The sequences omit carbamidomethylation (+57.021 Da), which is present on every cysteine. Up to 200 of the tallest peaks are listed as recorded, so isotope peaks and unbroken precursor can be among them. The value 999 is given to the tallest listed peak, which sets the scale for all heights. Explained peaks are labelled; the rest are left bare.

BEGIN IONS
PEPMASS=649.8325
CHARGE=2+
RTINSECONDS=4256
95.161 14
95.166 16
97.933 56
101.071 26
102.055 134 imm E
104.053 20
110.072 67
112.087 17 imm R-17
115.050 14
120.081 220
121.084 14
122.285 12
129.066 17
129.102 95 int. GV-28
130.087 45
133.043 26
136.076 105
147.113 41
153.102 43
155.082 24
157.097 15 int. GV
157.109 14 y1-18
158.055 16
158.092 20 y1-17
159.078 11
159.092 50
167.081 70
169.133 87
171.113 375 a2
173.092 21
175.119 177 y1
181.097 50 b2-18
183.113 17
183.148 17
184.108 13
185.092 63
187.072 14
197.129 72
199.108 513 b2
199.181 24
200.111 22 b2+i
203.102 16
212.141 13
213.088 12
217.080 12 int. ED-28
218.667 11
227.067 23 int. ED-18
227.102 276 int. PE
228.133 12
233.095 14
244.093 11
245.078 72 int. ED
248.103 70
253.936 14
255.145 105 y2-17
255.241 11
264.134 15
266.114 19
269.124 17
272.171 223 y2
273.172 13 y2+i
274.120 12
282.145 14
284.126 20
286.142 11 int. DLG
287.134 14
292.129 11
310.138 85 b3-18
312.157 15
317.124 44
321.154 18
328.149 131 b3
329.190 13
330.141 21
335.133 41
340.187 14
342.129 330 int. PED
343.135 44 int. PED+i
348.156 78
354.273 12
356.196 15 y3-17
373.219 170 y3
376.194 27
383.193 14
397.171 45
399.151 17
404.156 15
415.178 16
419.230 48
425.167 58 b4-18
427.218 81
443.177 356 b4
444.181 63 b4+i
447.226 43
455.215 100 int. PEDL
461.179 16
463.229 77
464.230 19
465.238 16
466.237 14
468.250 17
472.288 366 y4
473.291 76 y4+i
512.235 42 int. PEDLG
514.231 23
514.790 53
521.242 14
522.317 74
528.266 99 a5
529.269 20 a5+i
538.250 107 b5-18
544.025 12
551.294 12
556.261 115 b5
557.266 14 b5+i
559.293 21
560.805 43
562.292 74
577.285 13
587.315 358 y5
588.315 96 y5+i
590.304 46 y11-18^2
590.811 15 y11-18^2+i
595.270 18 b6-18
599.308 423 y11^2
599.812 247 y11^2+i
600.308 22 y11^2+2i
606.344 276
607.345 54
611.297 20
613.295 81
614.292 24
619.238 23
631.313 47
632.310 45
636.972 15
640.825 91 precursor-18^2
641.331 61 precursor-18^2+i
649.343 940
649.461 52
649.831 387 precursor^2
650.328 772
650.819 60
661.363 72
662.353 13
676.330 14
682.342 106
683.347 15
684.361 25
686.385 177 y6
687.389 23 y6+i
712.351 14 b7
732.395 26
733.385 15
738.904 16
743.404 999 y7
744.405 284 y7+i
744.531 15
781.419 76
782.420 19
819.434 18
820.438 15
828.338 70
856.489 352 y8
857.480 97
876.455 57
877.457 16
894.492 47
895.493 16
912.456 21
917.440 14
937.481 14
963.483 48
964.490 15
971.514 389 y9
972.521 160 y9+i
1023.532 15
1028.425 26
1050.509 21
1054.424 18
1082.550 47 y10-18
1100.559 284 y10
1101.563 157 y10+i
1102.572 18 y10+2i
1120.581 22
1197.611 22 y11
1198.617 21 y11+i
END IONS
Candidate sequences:
  TPEDLGVDVTPR, 0.99
Mods: none
Molecular formula: C55H91N15O21
Precursor error: -0.7 ppm
Matched intensity: 60%
Order not fixed by the main ion series: none

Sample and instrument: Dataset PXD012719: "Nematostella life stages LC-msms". The sample was obtained from Nematostella vectensis. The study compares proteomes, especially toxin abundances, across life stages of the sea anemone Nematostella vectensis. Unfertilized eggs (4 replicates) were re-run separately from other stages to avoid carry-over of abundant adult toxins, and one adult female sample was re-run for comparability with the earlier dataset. Enzymatic digestion was performed using trypsin. Tandem mass spectra were obtained on Q Exactive by means of HCD fragmentation.